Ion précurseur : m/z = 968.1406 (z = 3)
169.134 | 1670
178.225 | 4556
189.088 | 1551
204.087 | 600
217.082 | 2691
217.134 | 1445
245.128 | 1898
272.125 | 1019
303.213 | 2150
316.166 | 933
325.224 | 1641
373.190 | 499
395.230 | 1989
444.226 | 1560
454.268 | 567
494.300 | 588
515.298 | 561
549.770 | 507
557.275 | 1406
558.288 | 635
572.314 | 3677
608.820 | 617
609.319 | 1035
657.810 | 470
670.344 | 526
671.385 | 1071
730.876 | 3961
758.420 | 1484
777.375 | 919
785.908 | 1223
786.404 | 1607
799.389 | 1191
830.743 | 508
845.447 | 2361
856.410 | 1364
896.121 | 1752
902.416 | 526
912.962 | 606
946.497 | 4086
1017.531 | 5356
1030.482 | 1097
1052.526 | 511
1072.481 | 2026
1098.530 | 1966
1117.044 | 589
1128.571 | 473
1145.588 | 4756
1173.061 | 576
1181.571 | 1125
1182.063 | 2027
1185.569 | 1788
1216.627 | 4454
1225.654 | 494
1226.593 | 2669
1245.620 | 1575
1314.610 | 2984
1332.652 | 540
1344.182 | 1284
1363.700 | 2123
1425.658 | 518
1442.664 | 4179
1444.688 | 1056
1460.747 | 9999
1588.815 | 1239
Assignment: SEPVKEEGSELEQPFAQATSSVGPDRK
Probability: 0.99
Mods: none
Molecular formula: C123H196N34O47
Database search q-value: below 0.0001
Peak identities: 303.213 -> y2; 515.298 -> y4; 572.314 -> y5; 671.385 -> y6; 758.420 -> y7; 845.447 -> y8; 946.497 -> y9; 1017.531 -> y10; 1145.588 -> y11; 1216.627 -> y12; 608.820 -> y12++; 1363.700 -> y13; 1460.747 -> y14; 730.876 -> y14++; 1588.815 -> y15; 1052.526 -> y20++; 1117.044 -> y21++; 1181.571 -> y22++; 1245.620 -> y23++; 896.121 -> y25+++; 217.082 -> b2; 670.344 -> b6; 799.389 -> b7; 856.410 -> b8; 1072.481 -> b10; 1185.569 -> b11; 1314.610 -> b12; 657.810 -> b12++; 1442.664 -> b13; 1128.571 -> y11-NH3; 785.908 -> y15-H2O++; 786.404 -> y15-NH3++; 1173.061 -> y22-NH3++; 1425.658 -> b13-NH3; 189.088 -> a2; 217.134 -> internal PF-CO; 245.128 -> internal PF; 316.166 -> internal PFA; 325.224 -> internal PVK; 373.190 -> internal QPF; 444.226 -> internal QPFA; 454.268 -> internal EPVK

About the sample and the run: Sample species: Mus musculus. Experimental condition: strain: TSGFP trophoblast stem cell line; material: trophoblast stem cells; genotype: Tbl1x-3xFlag overexpression; treatment: PD0325901; dose: 3 µM; extract: anti-FLAG co-immunoprecipitation of nuclear extract, on-bead digest; method: Orbitrap Fusion Lumos. Digested with trypsin. Fragmentation type: HCD.